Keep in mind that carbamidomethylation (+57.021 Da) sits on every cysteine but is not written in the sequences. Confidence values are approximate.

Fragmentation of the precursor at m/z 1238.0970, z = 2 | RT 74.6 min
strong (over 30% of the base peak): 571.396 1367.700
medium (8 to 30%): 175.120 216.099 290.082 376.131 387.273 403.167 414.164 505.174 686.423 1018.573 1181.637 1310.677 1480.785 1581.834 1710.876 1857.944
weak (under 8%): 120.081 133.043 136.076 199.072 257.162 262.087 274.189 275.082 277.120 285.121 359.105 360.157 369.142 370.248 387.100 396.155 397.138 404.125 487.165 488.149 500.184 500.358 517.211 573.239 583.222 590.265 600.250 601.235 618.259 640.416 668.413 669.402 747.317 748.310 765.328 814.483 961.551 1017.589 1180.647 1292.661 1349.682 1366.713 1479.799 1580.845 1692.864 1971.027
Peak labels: 175.120 is y1 +R, 274.189 is y2 +V, 387.273 is y3 +L, 500.358 is y4 +L, 571.396 is y5 +A, 686.423 is y6 +N[+0.9840], 814.483 is y7 +Q, 961.551 is y8 +F, 1018.573 is y9 +G, 1181.637 is y10 +Y, 1310.677 is y11 +E, 1367.700 is y12 +G, 1480.785 is y13 +L, 1581.834 is y14 +T, 1710.876 is y15 +E, 1857.944 is y16 +F, 1971.027 is y17 +L, 216.099 is b2 +TN, 376.131 is b3 +C, 505.174 is b4 +E, 618.259 is b5 +L, 765.328 is b6 +F, 257.162 is y2-NH3, 370.248 is y3-NH3, 669.402 is y6-NH3, 1292.661 is y11-H2O, 1349.682 is y12-H2O, 1692.864 is y15-H2O, 199.072 is b2-NH3, 359.105 is b3-NH3, 487.165 is b4-H2O, 488.149 is b4-NH3, 600.250 is b5-H2O, 601.235 is b5-NH3, 747.317 is b6-H2O, 590.265 is a5, 262.087 is internal CE-CO, 275.082 is internal NC, 277.120 is internal FE, 290.082 is internal CE, 403.167 is internal CEL, 404.125 is internal NCE, 517.211 is internal NCEL, 120.081 is imm F, 133.043 is imm C(cam), 136.076 is imm Y
Peptide: TNCELFETLGEYGFQN[+0.9840]ALLVR
Match probability: 99%
Explained intensity: 88% | Bonds covered: 19 of 20 | Species: Zalophus californianus | Order not fixed by the main ion series: T1-N2

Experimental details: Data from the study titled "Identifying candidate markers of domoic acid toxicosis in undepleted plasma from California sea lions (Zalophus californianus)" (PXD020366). Species of origin: Zalophus californianus. Conditions of this sample: material: plasma, undepleted. Protein digestion was performed with trypsin. The data come from Orbitrap Fusion Lumos.